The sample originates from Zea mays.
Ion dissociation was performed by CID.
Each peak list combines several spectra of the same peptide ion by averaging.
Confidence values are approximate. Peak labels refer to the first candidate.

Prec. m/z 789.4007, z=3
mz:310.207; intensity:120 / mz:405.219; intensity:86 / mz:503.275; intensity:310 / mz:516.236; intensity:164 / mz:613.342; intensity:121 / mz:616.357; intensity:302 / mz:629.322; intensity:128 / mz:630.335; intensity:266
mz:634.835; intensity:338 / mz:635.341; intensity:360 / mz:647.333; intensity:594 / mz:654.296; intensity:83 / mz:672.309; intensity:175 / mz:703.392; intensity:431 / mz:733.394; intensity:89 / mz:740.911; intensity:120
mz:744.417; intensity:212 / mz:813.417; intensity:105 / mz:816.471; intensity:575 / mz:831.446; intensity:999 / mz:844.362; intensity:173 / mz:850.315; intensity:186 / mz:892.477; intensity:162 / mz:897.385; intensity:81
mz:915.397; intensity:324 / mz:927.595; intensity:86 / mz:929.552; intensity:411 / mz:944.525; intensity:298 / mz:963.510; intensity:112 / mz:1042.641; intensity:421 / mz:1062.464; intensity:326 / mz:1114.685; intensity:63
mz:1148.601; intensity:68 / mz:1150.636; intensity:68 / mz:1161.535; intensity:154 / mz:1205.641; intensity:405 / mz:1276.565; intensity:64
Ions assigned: 503.275 = y4, 616.357 = y5, 744.417 = y6, 831.446 = y7, 944.525 = y8, 1148.601 = y10, 1205.641 = y11, 672.309 = b7, 844.362 = b9, 915.397 = b10, 1062.464 = b11, 1161.535 = b12, 654.296 = b7-H2O, 897.385 = b10-H2O
Ranked matches:
- LVDTN(deam)GAGDAFVGGFLSQLVQEK - 0.99
Mods: deamidation on N5; Elemental formula: C105H164N26O36; Calculated mass: 2365.1802 Da